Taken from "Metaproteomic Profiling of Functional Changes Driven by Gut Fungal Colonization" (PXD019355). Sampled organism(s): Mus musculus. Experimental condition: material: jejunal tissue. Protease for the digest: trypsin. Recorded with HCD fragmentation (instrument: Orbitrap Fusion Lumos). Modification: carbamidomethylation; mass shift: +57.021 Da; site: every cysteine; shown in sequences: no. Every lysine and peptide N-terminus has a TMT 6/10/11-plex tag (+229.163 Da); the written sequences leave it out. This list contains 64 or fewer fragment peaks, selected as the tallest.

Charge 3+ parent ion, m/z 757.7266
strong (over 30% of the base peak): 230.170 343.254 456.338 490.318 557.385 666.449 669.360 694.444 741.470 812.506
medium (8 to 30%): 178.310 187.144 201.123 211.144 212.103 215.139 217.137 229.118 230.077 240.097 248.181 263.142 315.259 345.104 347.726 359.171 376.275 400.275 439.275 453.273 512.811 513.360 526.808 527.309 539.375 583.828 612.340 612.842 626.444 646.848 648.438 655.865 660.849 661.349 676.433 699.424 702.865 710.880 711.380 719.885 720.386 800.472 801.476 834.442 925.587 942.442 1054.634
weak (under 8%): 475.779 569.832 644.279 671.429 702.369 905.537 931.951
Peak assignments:
m/z 187.14: internal IT-28
m/z 201.12: internal LD-28
m/z 212.10: internal PN
m/z 215.14: internal IT
m/z 229.12: internal LD
m/z 230.08: internal DN
m/z 230.17: cleaved tag
m/z 263.14: y(2)
m/z 315.26: a(1)
m/z 343.25: b(1)
m/z 345.10: internal DND
m/z 347.73: b(4)^2
m/z 359.17: internal PNF
m/z 453.27: b(6)^2
m/z 456.34: b(2)
m/z 526.81: b(7)^2
m/z 527.31: b(7)^2 M+1
m/z 539.38: b(3)-18
m/z 557.39: b(3)
m/z 583.83: b(8)^2
m/z 612.34: b(9)^2
m/z 612.84: b(9)^2 M+1
m/z 644.28: internal PNFNGN
m/z 660.85: b(10)-17^2
m/z 661.35: b(10)-17^2 M+1
m/z 666.45: a(4)
m/z 669.36: b(10)^2
m/z 676.43: b(4)-18
m/z 694.44: b(4)
m/z 710.88: b(11)-18^2
m/z 711.38: b(11)-18^2 M+1
m/z 719.89: b(11)^2
m/z 720.39: b(11)^2 M+1
m/z 905.54: b(6)
Best hit: IITHPNFNGNTLDNDIML [confident, 99%]
Explained intensity: 65%
Bond coverage: 11 of 17
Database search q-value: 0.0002
From protein: Trypsin (P00761)
Protein's organism: Sus scrofa
Peptide ends: one end was not made by the enzyme